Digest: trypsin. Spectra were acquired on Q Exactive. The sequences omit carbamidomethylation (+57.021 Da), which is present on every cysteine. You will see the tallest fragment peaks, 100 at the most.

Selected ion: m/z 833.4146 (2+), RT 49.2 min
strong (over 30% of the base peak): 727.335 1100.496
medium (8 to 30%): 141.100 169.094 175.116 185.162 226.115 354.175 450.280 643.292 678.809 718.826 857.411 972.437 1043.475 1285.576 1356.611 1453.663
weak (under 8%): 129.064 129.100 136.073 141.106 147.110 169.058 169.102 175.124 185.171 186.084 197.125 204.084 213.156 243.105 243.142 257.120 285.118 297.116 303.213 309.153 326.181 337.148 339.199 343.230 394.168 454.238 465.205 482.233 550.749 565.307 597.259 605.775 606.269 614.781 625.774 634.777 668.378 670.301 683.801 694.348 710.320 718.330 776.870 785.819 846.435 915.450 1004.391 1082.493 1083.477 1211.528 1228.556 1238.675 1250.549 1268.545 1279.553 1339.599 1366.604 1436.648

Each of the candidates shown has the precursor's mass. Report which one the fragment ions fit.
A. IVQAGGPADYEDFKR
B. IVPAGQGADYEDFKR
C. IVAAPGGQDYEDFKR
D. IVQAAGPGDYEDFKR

Result: B, IVPAGQGADYEDFKR.

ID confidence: 99%
Fragment matches:
| m/z | ion |
|---|---|
| 129.064 | int(AG) |
| 136.073 | immonium Y |
| 175.116 | y1 |
| 185.162 | a2 |
| 197.125 | int(VP) |
| 213.156 | b2 |
| 303.213 | y2 |
| 354.175 | int(PAGQ) |
| 450.280 | y3 |
| 482.233 | int(PAGQGA) |
| 550.749 | y9++ |
| 565.307 | y4 |
| 605.775 | y10-H2O++ |
| 606.269 | y10-NH3++ |
| 614.781 | y10++ |
| 634.777 | y11-NH3++ |
| 643.292 | y11++ |
| 670.301 | y12-NH3++ |
| 678.809 | y12++ |
| 694.348 | y5 |
| 718.330 | y13-H2O++ |
| 718.826 | y13-NH3++ |
| 727.335 | y13++ |
| 776.870 | y14++ |
| 857.411 | y6 |
| 972.437 | y7 |
| 1043.475 | y8 |
| 1082.493 | y9-H2O |
| 1083.477 | y9-NH3 |
| 1100.496 | y9 |
| 1211.528 | y10-NH3 |
| 1228.556 | y10 |
| 1268.545 | y11-NH3 |
| 1285.576 | y11 |
| 1356.611 | y12 |
| 1436.648 | y13-NH3 |
| 1453.663 | y13 |